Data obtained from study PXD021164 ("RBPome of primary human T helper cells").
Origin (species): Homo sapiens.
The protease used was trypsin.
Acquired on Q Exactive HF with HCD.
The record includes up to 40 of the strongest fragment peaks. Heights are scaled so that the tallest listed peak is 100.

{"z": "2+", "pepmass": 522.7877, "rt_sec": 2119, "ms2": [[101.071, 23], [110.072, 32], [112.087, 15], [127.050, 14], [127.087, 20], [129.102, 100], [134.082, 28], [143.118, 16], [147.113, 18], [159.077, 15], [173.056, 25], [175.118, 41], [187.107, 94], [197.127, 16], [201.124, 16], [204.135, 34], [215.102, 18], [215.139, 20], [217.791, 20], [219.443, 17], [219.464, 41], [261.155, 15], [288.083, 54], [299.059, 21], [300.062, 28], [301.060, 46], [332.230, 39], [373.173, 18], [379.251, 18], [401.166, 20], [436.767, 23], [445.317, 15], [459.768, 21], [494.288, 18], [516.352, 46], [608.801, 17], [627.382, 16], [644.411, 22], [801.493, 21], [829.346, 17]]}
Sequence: GDDLQAIK[Carbamidomethyl]K
P(correct): 0.70
Competing matches: something else, probability 0.30
Observed mass: 1043.561 Da
Matched peaks: 101.071 = imm Q | 129.102 = y1-H2O | 147.113 = y1 | 173.056 = b2 | 288.083 = b3 | 332.230 = y2 | 373.173 = a4 | 379.251 = y6++ | 401.166 = b4 | 436.767 = y7++ | 445.317 = y3 | 516.352 = y4 | 627.382 = y5-NH3 | 644.411 = y5